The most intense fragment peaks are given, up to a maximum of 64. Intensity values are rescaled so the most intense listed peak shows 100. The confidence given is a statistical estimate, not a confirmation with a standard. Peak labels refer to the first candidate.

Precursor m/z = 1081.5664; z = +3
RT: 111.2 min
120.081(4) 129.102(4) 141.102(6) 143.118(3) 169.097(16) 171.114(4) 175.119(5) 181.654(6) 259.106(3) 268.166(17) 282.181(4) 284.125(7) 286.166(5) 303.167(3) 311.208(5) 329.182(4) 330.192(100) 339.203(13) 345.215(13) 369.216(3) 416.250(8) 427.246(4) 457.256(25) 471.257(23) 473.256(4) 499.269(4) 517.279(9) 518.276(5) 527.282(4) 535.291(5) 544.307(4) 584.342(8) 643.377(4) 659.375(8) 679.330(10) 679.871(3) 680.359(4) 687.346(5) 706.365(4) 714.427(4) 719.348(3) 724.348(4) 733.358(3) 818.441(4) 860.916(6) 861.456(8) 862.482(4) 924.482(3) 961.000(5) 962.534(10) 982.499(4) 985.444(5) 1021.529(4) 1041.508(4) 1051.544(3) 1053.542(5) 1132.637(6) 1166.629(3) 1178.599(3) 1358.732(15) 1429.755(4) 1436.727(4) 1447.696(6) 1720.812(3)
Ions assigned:
y(3) +PTK	345.215
y(4) +A	416.250
y(5) +Q	544.307
y(6) +V	643.377
y(7) +A	714.427
y(9) +TF	962.534
y(11) +GI	1132.637
y(13) +PE	1358.732
y(13)^2	679.871
y(14) +A	1429.755
b(3) +GSN	259.106
b(7)	719.348
y(1)-H2O	129.102
y(5)-NH3	527.282
y(9)-NH3^2	473.256
b(19)-H2O^2	982.499
immonium F	120.081
Assignment: GSNLEFALGYSHPVVIEAPEGITFAVQAPTK
Assignment confidence: 0.90
Runners-up: n/a
Modifications: none | Molecular formula: C149H228N36O45 | Calculated mass: 3241.6659 Da | Explained intensity: 20% | Backbone bonds with an ion: 11 of 30 | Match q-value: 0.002 | Source protein: Large ribosomal subunit protein uL6 (rplF, P9WH81) | Protein positions: 101-131 | Species: Mycobacterium tuberculosis
Probably mixed in: FSGGLATAIADGDSVTILPAVAGG (2+), giving y(4) 303.167, y(6) 471.257, y(7) 584.342, b(9) 818.441

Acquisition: This sample is of Mycobacterium tuberculosis H37Rv origin. The study uses induction of the ribosome-stalling toxin VapC4 in Mycobacterium tuberculosis to find newly synthesized proteins and help annotate open reading frames. A vapC4 expression plasmid was induced (or not) with anhydrotetracycline in a parental strain and a vapBC4 deletion strain, and nascent proteins were labelled and enriched. Protein digestion was performed with trypsin. Analysis was carried out on Orbitrap Eclipse.